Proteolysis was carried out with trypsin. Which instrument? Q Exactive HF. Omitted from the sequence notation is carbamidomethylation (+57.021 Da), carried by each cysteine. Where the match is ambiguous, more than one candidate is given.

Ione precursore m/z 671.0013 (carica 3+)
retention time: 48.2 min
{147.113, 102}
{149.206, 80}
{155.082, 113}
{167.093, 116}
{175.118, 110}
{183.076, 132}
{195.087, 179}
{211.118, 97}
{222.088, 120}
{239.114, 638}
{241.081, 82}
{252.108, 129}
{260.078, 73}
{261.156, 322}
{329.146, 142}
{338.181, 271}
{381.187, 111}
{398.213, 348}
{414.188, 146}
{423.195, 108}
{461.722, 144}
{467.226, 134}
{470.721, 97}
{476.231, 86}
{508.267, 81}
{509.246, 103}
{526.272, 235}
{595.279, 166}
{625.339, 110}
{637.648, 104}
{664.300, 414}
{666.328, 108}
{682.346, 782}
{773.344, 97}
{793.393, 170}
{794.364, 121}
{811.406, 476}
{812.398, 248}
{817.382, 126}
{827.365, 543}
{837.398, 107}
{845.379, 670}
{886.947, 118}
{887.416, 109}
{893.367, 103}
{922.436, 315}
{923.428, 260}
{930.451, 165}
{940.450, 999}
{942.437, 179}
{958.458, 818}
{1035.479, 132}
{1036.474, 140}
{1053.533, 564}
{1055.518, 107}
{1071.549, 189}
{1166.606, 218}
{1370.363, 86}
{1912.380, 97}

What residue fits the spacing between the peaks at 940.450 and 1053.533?
Delta = 113.083; match: leucine or isoleucine (L/I) (residue mass 113.084).

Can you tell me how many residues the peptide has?
Peptide length = 17 residues.

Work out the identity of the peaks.
147.113 = y1, 261.156 = y2, 398.213 = y3, 526.272 = y4, 625.339 = y5, 811.406 = y7, 940.450 = y8, 470.721 = y8^2, 1053.533 = y9, 1166.606 = y10, 837.398 = y14^2, 886.947 = y15^2, 239.114 = b2, 338.181 = b3, 467.226 = b4, 595.279 = b5, 845.379 = b7, 423.195 = b7^2, 958.458 = b8, 1071.549 = b9, 381.187 = y3-NH3, 509.246 = y4-NH3, 793.393 = y7-H2O, 922.436 = y8-H2O, 923.428 = y8-NH3, 461.722 = y8-H2O^2, 664.300 = b6-H2O, 827.365 = b7-H2O, 414.188 = b7-H2O^2, 211.118 = a2, 817.382 = a7, 252.108 = HN internal

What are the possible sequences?
THVEQSYLIEEGVQHNK
Certainty: very high

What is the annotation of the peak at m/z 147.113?
You are looking at y1 at m/z 147.113, which corresponds to the last residue (K), charge 1+.

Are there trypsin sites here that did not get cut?
None.